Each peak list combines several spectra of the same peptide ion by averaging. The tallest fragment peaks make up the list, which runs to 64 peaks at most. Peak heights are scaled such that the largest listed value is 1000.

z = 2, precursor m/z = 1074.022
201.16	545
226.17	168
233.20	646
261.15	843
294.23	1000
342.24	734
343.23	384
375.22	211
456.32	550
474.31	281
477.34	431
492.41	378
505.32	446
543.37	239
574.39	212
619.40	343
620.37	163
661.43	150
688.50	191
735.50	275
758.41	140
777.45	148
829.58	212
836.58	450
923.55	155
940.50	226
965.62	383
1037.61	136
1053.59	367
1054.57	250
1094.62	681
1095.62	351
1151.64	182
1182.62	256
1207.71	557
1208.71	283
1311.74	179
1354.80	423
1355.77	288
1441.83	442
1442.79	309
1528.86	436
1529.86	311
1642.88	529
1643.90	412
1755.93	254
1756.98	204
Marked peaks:
- y2, 294.23
- b2, 261.15
- y9, 1094.62
- a2, 233.20
- y10, 1207.71
- y14, 1642.88
- y7, 836.58
- b4, 505.32
- y12, 1441.83
- y13, 1528.86
- a4, 477.34
- y11, 1354.80
- y14 13C, 1643.90
- y8, 965.62
- y4, 492.41
- b9, 1053.59
- y9 13C, 1095.62
- b5, 619.40
- y13 13C, 1529.86
- y12 13C, 1442.79
- y11 13C, 1355.77
- y10 13C, 1208.71
- y4-H2O, 474.31
- y6, 735.50
- b10, 1182.62
- y15, 1755.93
- b9 13C, 1054.57
- b8, 940.50
- b3-NH3 or y3-H2O, 375.22
- y15 13C, 1756.98
- b6-H2O, 688.50
- b11, 1311.74
- b5 13C, 620.37
- b8-NH3, 923.55
Best hit: YPMLNSSFIEETNEVVFK [99%]
PTMs: none
Molecular formula: C98H147N21O31S
Monoisotopic mass: 2146.0293 Da
Matched intensity: 77%
Bond coverage: 13 of 17

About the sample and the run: This one is from Zea mays. Acquired with HCD fragmentation. Expect fragment mass errors of up to 0.5 m/z.